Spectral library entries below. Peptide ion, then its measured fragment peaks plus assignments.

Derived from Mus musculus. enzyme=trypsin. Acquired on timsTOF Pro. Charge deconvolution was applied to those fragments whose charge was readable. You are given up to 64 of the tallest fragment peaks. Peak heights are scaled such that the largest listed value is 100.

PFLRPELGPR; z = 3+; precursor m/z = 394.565
1084.624 = 100 "y(9)"
668.371 = 72 "y(6)"
643.356 = 22
937.552 = 18 "y(8)"
813.460 = 18
417.260 = 14 "internal FLR"
807.446 = 13 "y(7)-NH3"
442.277 = 12 "y(4)"
615.362 = 10
312.165 = 10 "y(3)-NH3"
928.520 = 8
920.530 = 8 "y(8)-NH3"
651.348 = 8 "y(6)-NH3"
571.321 = 7 "y(5)"
785.467 = 6
1330.769 = 5
397.207 = 5 "internal PELG"
329.193 = 5 "y(3)"
253.166 = 4
497.293 = 4
383.719 = 4
756.438 = 4
728.437 = 3
1069.602 = 3
255.145 = 3 "y(2)-NH3"
451.263 = 3
532.323 = 3
650.362 = 3 "y(6)-H2O"
250.166 = 3
553.311 = 3 "y(5)-H2O"
233.163 = 3
1042.602 = 2
713.419 = 2
496.285 = 2 "internal LRPE"
746.431 = 2
425.251 = 2 "y(4)-NH3"
782.451 = 2
1531.841 = 2
444.282 = 2
764.445 = 2
295.138 = 2
392.225 = 2
285.120 = 2
341.187 = 2
412.740 = 2 "y(7)++"
667.390 = 2
417.191 = 2
272.168 = 2 "y(2)"
311.191 = 2
512.274 = 2
376.234 = 2
512.819 = 2
438.253 = 2
781.454 = 2
312.843 = 2
340.193 = 1
538.266 = 1
236.136 = 1
557.318 = 1
780.472 = 1
237.136 = 1
475.812 = 1
539.285 = 1
581.371 = 1
Confidence: secure

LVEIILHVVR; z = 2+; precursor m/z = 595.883
736.480 = 100 "y(6)"
978.606 = 93 "y(8)"
623.397 = 62 "y(5)"
849.564 = 56 "y(7)"
510.312 = 44 "y(4)"
342.201 = 30 "b(3)"
1077.678 = 21 "y(9)"
455.284 = 17 "b(4)"
960.595 = 14 "y(8)-H2O"
606.367 = 8 "y(5)-NH3"
373.253 = 7 "y(3)"
1191.759 = 5
489.807 = 5 "y(8)++"
350.217 = 5 "internal LHV"
961.586 = 4 "y(8)-NH3"
705.425 = 4
719.454 = 4 "y(6)-NH3"
213.158 = 4 "b(2)"
568.370 = 4 "b(5)"
356.217 = 3 "internal EII"
427.290 = 3 "a(4)"
493.290 = 3 "y(4)-NH3"
314.205 = 3 "a(3)"
463.301 = 3 "internal ILHV"
410.275 = 3
274.185 = 2 "y(2)"
215.139 = 2
804.505 = 2
812.574 = 2
426.292 = 2
540.376 = 2 "a(5)"
727.413 = 2
474.825 = 2
962.576 = 2
552.308 = 2
392.243 = 2
903.540 = 2
681.447 = 2 "b(6)"
713.509 = 1
336.203 = 1 "internal HVV"
619.929 = 1
590.310 = 1
365.244 = 1
1376.152 = 1
1208.640 = 1
832.533 = 1 "y(7)-NH3"
285.184 = 1
469.299 = 1 "internal EIIL"
587.819 = 1
338.234 = 1
685.008 = 1
530.304 = 1
230.117 = 1
421.210 = 1
621.883 = 1
229.117 = 1 "internal VE"
948.669 = 1
692.412 = 1
819.517 = 1
775.436 = 1
617.349 = 1
185.176 = 1
Confidence: secure

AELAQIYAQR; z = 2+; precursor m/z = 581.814
1164.612 = 100
849.456 = 84 "y(7)"
778.416 = 83 "y(6)"
650.360 = 51 "y(5)"
962.543 = 49 "y(8)"
645.323 = 36
630.025 = 32
537.275 = 31 "y(4)"
244.163 = 31
809.398 = 30
794.049 = 30
595.261 = 27
779.473 = 26
789.403 = 26 "b(7)"
781.395 = 26
478.215 = 26
575.290 = 24
573.230 = 23
832.429 = 22 "y(7)-NH3"
403.227 = 21
539.279 = 21
310.148 = 21
491.723 = 21
761.393 = 20 "y(6)-NH3"
311.136 = 19
649.984 = 19
775.385 = 19
516.287 = 18
525.224 = 18
393.686 = 17
460.223 = 17
887.411 = 17
605.239 = 17
686.014 = 16
782.803 = 16
551.246 = 16
541.336 = 16
950.533 = 16
737.412 = 16
266.151 = 15
224.112 = 15
285.158 = 15
731.720 = 15
416.718 = 15 "y(7)-NH3++"
865.380 = 15
641.337 = 14
371.166 = 14
853.384 = 14
463.227 = 14
707.319 = 14
298.146 = 14
407.177 = 14
315.170 = 13
380.202 = 13
481.219 = 13
685.292 = 13
724.337 = 13
268.135 = 13
322.188 = 13
455.241 = 13
944.533 = 12
332.634 = 12
922.468 = 12
712.369 = 12
Confidence: secure

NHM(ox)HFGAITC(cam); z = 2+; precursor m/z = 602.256
280.096 = 100 "y(2)"
925.411 = 99
811.324 = 92 "b(7)"
961.452 = 85 "b(9)-CH4SO"
1203.502 = 81 "precursor"
747.328 = 72 "b(7)-CH4SO"
1007.445 = 70 "b(9)-H2O"
1168.462 = 61
448.709 = 56
700.952 = 51
604.302 = 50
521.225 = 49 "y(5)"
1205.539 = 49
375.159 = 47
632.331 = 47
537.207 = 46
659.851 = 45
579.804 = 44
723.262 = 43 "b(6)-NH3"
593.737 = 42 "precursor-NH3++"
590.242 = 42
589.542 = 41
593.770 = 41
490.265 = 41
732.048 = 40
525.735 = 39
597.228 = 38
468.221 = 38
443.224 = 37
740.288 = 35 "b(6)"
370.645 = 34 "b(6)++"
472.206 = 32 "b(4)-CH4SO"
462.712 = 32 "b(8)++"
860.414 = 31 "b(8)-CH4SO"
526.275 = 30
357.145 = 29
455.247 = 29
691.319 = 29
252.107 = 28 "b(2)"
330.138 = 27
472.681 = 26
773.360 = 26
1027.452 = 24
794.311 = 24 "b(7)-NH3"
699.968 = 24
814.436 = 24
318.112 = 24
830.435 = 24
398.153 = 23
712.298 = 23 "a(6)"
684.269 = 23
825.381 = 22
262.088 = 22 "y(2)-H2O"
388.191 = 22
848.328 = 22
317.135 = 22
399.143 = 22 "b(3)"
943.454 = 21
247.144 = 20
689.317 = 20
1092.524 = 20
864.426 = 19
1013.465 = 19
908.443 = 18
Confidence: secure